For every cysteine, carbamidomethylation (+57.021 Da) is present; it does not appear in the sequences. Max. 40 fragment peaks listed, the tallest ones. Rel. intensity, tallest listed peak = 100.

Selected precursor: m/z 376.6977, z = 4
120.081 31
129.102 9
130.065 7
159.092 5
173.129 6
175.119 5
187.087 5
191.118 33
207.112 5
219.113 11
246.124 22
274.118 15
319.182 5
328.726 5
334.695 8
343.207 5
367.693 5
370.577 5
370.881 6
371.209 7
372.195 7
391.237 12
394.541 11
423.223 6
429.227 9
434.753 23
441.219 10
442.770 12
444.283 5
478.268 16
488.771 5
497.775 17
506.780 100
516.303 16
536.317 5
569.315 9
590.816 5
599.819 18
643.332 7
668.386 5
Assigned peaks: y1 +R at 175.12, y3 +HE at 441.22, y4 +K at 569.32, y5 +V at 668.39, y5^2+ at 334.70, y6^2+ +L at 391.24, y7^2+ +S at 434.75, y8^2+ +S at 478.27, y8^3+ at 319.18, y9^2+ +G at 506.78, y10^2+ +W at 599.82, y11^2+ +S at 643.33, y11^3+ at 429.23, b2 +AF at 219.11, y9-18^2+ at 497.78, y10-18^2+ at 590.82, a2 at 191.12, prec-18^4+ at 372.20, int. SW-28 at 246.12, int. SW at 274.12, Imm-F at 120.08, Imm-W at 159.09
Sequence: AFSWGSSLVKHER
Probability: 99%
PTMs: none | Theoretical neutral mass: 1502.7630 Da | Intensity explained: 75% | Order not shown by the fragments: A1-F2, H11-E12

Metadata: The sample: run type: standard. The experiment used HCD for fragmentation. The peptides are synthetic standards.